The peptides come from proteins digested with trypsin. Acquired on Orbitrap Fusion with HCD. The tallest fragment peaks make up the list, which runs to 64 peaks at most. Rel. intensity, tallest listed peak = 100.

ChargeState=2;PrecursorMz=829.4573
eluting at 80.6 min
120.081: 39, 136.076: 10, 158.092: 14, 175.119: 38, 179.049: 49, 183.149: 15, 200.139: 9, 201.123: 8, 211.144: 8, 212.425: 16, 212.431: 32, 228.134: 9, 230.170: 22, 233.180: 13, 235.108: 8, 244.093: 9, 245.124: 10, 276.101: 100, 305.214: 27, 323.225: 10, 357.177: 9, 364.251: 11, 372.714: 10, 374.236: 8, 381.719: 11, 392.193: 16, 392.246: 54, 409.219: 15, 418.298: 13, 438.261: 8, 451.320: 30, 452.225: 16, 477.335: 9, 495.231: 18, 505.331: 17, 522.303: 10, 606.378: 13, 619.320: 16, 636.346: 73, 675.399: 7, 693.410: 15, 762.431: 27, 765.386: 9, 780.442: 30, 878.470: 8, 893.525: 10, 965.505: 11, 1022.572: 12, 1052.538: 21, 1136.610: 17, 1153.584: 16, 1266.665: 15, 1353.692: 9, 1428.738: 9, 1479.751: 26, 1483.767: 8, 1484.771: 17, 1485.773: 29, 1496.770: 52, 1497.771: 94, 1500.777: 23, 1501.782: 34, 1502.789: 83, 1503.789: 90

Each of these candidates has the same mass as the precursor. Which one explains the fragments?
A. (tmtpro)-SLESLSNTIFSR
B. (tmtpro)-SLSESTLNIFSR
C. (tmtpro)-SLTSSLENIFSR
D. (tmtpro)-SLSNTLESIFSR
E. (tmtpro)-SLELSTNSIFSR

C ((tmtpro)-SLTSSLENIFSR). b and y ion matches: 9 for A, 11 for B, 18 for C, 9 for D and 9 for E.

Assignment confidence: confident
Annotated peaks:
y1: 175.119
y3: 409.219
y4: 522.303
y5: 636.346
y6: 765.386
y7: 878.470
y8: 965.505
y9: 1052.538
y10: 1153.584
y11: 1266.665
b1: 392.246
b2: 505.331
b3: 606.378
b4: 693.410
b5: 780.442
b6: 893.525
b7: 1022.572
b8: 1136.610
y1-NH3: 158.092
y2-NH3: 245.124
y3-NH3: 392.193
y5-NH3: 619.320
b4-H2O: 675.399
b5-H2O: 762.431
a1: 364.251
a2: 477.335
internal-LEN: 357.177
immonium F: 120.081
whole tag: 305.214